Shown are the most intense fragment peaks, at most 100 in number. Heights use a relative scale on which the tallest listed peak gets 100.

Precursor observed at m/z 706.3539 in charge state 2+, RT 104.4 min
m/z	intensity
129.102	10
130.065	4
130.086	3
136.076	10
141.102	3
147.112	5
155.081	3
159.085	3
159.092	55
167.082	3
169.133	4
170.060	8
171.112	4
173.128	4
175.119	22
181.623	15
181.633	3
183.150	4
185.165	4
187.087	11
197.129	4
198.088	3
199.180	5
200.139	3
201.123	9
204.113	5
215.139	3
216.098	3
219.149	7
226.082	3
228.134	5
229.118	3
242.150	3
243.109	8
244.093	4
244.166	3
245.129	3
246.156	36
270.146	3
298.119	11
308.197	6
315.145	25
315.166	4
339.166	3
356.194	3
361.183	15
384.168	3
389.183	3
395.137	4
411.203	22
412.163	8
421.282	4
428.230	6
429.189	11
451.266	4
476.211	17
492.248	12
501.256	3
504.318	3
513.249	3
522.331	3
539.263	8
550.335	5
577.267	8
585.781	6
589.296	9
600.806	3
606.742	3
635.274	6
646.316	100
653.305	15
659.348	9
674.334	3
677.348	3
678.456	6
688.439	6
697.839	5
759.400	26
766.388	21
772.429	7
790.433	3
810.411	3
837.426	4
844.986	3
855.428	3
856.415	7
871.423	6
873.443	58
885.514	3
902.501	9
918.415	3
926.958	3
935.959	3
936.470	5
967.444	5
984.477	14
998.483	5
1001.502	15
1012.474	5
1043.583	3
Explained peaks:
175.119: y(1)
246.156: y(2)
361.183: y(3)
476.211: y(4)
589.296: y(5)
646.316: y(6)
759.400: y(7)
873.443: y(8)
1001.502: y(9)
501.256: y(9)++
411.203: b(3)
539.263: b(4)
653.305: b(5)
766.388: b(6)
315.145: y(6)-NH3++
855.428: y(8)-H2O
856.415: y(8)-NH3
984.477: y(9)-NH3
492.248: y(9)-H2O++
585.781: y(10)-NH3++
197.129: a(2)
697.839: precursor-NH3++
171.112: int LG
200.139: int NL-CO
201.123: int LD-CO
228.134: int NL
229.118: int LD
243.109: int QN
356.194: int QNL
428.230: int IWQ
429.189: int WQN
159.092: imm W
Ranking:
  [-17.0265]-QIWQNLGLDDAR (high, 99%)
Molecular formula: C62H94N18O20 | Calculated mass: 1410.6892 Da | Source protein: Alanine--tRNA ligase (Aars1, G3IG23) | Location: 154-165 | Organism: Cricetulus griseus | Order not fixed by the main ion series: Q1-W3

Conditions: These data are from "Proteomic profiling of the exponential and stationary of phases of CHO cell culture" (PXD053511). Organism of origin: Cricetulus griseus. Conditions of this sample: strain: CHO-K1GS (non-antibody producing); material: cell pellet; medium: CD FortiCHO with 4 mM L-glutamine; treatment: cycloheximide before harvest; dose: 100 µg/ml for 5 min; time: 96 h (exponential phase). Cleavage enzyme: trypsin. MS instrument: Orbitrap Eclipse | fragmentation: HCD.